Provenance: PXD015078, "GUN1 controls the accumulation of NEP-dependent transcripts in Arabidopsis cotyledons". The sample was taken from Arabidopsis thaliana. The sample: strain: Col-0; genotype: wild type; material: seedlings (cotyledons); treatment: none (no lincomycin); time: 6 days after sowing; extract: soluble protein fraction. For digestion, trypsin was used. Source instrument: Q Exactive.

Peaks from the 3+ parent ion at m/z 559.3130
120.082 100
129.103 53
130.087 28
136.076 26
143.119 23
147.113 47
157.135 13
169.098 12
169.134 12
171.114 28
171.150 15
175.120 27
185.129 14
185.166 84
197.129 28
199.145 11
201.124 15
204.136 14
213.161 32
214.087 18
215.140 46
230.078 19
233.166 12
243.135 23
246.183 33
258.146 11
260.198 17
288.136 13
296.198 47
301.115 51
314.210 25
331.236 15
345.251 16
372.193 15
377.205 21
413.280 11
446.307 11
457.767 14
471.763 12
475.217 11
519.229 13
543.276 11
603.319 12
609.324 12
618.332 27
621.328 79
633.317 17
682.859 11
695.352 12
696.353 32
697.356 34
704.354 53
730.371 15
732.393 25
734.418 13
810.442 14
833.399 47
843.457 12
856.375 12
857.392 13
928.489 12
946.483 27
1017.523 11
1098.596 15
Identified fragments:
147.113 y1 +K
377.205 y3 +TE
621.328 y5 +PF
734.418 y6 +L
928.489 y8 +GH
1098.596 y10 +GL
618.332 y11++ +H
682.859 y12++ +E
732.393 y13++ +V
213.161 b2 +LV
471.763 b9++
129.103 y1-H2O
130.087 y1-NH3
258.146 y2-H2O
603.319 y5-H2O
609.324 y11-H2O++
185.166 a2
120.082 imm(F)
Proposed peptide: LVVEHGLGHLPFTEK
Estimated probability: 0.99
Not ruled out: none
Formula: C78H122N20O21
Calculated monoisotopic mass: 1674.9093 Da
Precursor error: +4.7 ppm
Intensity explained: 38%
Bond coverage: 9 of 14
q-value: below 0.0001
Measured neutral mass: 1674.917 Da